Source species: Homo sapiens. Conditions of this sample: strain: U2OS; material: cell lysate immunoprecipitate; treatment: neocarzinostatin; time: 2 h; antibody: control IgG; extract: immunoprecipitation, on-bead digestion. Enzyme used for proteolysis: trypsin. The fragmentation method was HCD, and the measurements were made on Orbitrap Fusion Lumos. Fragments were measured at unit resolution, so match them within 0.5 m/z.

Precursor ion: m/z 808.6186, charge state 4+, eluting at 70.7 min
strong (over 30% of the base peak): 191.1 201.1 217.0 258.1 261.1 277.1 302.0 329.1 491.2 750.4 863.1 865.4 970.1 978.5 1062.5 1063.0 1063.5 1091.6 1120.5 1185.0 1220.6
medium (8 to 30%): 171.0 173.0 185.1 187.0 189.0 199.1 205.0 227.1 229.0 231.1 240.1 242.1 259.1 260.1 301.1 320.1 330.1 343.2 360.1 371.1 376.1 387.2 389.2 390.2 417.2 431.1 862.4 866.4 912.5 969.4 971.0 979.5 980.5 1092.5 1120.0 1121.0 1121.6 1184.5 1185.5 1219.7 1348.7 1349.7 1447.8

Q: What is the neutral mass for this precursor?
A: From (m/z − 1.00728) × 4 we get 3230.445 Da.

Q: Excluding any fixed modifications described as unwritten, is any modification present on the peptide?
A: No reportable modification.

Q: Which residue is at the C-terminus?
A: Lysine, i.e. K.

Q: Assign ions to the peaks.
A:
* 240.1 = b3-H2O
* 258.1 = b3
* 261.1 = y3
* 301.1 = a4
* 329.1 = b4
* 390.2 = y4
* 491.2 = y5
* 750.4 = y7
* 862.4 = y15^2 or y23^3
* 865.4 = y8
* 912.5 = y16^2
* 969.4 = y17^2
* 978.5 = y9
* 979.5 = y9 M+1
* 1063.0 = y19^2
* 1091.6 = y10
* 1092.5 = y10 M+1
* 1120.5 = y20^2
* 1185.0 = y21^2
* 1219.7 = y11
* 1348.7 = y12
* 1349.7 = y12 M+1
* 1447.8 = y13

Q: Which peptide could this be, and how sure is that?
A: GAEAFGDSEEDGEDVFEVEKILDMKTEGGK
How sure: 99%

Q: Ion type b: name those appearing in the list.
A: b3 and b4.

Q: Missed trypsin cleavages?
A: Missed cleavages: 2; C-terminal to K20 and K25.

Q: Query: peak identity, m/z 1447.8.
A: It is y13 at m/z 1447.8: the last 13 residues (VEKILDMKTEGGK), charge 1+.